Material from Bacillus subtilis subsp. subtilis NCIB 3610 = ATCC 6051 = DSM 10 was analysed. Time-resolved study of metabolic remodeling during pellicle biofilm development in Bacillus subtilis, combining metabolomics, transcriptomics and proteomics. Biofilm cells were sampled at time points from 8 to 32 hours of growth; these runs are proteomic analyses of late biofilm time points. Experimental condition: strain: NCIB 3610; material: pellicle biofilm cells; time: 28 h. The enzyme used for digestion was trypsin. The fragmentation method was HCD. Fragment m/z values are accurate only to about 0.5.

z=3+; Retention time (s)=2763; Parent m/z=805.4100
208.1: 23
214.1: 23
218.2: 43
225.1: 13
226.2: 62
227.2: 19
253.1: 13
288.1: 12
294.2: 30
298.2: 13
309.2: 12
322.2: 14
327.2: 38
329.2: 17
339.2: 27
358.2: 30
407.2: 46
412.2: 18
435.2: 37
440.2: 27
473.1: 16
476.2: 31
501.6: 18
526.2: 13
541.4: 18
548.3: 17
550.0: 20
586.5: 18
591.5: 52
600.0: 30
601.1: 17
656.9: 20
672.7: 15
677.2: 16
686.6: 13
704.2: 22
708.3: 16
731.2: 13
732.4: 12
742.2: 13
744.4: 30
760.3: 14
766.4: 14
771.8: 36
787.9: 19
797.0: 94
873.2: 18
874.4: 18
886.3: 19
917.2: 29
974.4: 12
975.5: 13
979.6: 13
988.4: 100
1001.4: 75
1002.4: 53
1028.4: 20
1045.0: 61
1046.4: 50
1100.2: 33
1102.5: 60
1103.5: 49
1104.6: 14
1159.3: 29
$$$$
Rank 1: TPQIGFTETSHITPSILDEEAK, probability 0.99
Calculated monoisotopic mass: 2413.2013 Da | Error: +2.8 ppm | Matched intensity: 38% | Cleavages seen: 10 of 21 | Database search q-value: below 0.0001 | Source protein: Alanine--anticapsin ligase (bacD, P39641) | Residues the ladder does not order: P2-Q3, G5-T9, H11-I12, P14-I16, L17-D18, A21-K22
Annotation:
y2+	218.2
y4+	476.2
y6+	704.2
y9+	1001.4
y10+	1102.5
y12++	677.2
y18++	988.4
y19++	1045.0
y21+++	771.8
b3+	327.2
b4+	440.2
b9+	975.5
b12++	656.9
b3-H2O+	309.2
a4+	412.2
y9+ isotope	1002.4
y10+ isotope	1103.5